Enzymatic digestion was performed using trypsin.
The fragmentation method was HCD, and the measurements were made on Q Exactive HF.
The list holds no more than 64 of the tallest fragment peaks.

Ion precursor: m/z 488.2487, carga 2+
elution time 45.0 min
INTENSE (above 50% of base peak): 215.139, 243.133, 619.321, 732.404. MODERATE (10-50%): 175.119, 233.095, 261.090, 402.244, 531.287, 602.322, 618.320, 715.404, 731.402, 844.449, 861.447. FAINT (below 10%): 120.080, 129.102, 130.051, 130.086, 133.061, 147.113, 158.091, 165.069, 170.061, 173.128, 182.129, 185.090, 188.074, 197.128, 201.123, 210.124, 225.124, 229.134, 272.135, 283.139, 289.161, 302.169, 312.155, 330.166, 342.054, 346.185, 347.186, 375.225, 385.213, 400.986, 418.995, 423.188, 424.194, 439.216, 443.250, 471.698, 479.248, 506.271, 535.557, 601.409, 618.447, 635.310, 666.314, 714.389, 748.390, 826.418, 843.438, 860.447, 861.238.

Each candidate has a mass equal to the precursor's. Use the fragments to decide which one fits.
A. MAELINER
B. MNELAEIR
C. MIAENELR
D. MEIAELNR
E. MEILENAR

Answer: D, MEIAELNR.

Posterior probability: 0.99
Ions assigned:
- 158.091: y1-NH3
- 175.119: y1
- 233.095: a2
- 261.090: b2
- 272.135: y2-NH3
- 289.161: y2
- 385.213: y3-NH3
- 402.244: y3
- 479.248: parent-H2O++
- 531.287: y4
- 602.322: y5
- 715.404: y6
- 844.449: y7